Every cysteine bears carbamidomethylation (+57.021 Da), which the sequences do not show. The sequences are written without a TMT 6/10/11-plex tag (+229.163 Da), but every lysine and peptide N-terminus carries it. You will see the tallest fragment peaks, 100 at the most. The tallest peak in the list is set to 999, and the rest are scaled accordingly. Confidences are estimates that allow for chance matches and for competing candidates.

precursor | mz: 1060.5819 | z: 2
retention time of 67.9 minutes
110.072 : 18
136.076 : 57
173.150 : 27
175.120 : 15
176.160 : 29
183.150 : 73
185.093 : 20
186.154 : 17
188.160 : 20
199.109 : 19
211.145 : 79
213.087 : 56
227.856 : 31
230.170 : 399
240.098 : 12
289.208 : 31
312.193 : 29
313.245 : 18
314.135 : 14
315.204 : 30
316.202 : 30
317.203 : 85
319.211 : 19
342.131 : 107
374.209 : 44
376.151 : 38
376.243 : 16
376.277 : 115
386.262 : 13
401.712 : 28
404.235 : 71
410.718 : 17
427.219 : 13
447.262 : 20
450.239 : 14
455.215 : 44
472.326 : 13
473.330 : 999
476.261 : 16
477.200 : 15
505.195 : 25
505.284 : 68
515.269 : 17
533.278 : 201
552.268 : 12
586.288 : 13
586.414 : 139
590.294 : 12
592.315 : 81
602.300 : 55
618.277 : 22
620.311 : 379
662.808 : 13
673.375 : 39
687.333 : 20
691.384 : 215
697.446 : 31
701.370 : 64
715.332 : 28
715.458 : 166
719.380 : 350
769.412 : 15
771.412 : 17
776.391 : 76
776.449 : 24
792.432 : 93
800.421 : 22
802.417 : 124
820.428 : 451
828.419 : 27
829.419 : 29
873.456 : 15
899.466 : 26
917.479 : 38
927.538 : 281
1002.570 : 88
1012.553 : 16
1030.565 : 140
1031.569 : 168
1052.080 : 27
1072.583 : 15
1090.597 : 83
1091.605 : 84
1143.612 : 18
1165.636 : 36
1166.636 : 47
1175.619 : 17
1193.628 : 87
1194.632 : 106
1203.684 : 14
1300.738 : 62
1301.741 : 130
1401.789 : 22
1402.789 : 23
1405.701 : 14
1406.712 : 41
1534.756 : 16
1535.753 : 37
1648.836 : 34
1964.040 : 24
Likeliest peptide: SSESVTPIYPDELPK
Posterior probability: 0.99
Formula: C90[13C]8H156N18[15N]2O31; Precursor mass error: +1.8 ppm; Explained intensity: 85%; Bond coverage: 13 of 14; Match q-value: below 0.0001; Measured neutral mass: 2119.149 Da
Ions assigned:
136.076 imm Y
183.150 PI-CO internal
185.093 PD-CO internal
199.109 TP internal
211.145 PI internal
213.087 PD internal
230.170 whole tag
289.208 a1
312.193 TPI internal
317.203 b1
342.131 PDE internal
374.209 PIY internal
376.151 YPD internal
376.243 a2
376.277 y1
404.235 b2
455.215 PDEL internal
473.330 y2
505.195 YPDE internal
505.284 a3
515.269 b3-H2O
533.278 b3
552.268 PDELP internal
586.288 PIYPD internal
586.414 y3
592.315 a4
602.300 b4-H2O
620.311 b4
691.384 a5
697.446 y4-H2O
701.370 b5-H2O
715.332 PIYPDE internal
715.458 y4
719.380 b5
792.432 a6
802.417 b6-H2O
820.428 b6
899.466 b7-H2O
917.479 b7
927.538 y6
1002.570 a8
1012.553 b8-H2O
1030.565 b8
1031.569 b8 isotope
1072.583 y7-H2O
1090.597 y7
1091.605 y7 isotope
1165.636 a9
1166.636 a9 isotope
1175.619 b9-H2O
1193.628 b9
1194.632 b9 isotope
1203.684 y8
1300.738 y9
1401.789 y10
1402.789 y10 isotope
1405.701 b11
1534.756 b12

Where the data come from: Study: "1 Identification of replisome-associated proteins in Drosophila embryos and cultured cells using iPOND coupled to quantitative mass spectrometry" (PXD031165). The sample was sourced from Drosophila melanogaster. Sample conditions: extract: iPOND streptavidin pull-down of EdU-labelled nascent chromatin; multiplexed conditions: EdU pulse and thymidine chase replicates. Digestion enzyme: trypsin. Ion dissociation was performed by HCD.